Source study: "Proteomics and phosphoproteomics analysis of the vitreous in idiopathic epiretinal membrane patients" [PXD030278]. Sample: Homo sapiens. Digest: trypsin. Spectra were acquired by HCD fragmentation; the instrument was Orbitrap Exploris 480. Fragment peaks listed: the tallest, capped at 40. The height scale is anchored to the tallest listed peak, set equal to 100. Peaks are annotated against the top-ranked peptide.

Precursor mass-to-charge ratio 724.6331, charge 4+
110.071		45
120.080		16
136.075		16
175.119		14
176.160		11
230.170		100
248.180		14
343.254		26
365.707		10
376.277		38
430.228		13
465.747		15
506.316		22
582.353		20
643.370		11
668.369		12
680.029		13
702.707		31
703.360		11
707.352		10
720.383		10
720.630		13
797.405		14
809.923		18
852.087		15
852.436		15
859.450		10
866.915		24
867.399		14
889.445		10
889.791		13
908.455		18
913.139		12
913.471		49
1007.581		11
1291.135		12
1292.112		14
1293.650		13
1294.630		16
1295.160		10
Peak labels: none
Top candidate: not identified
Observed mass: 2894.503 Da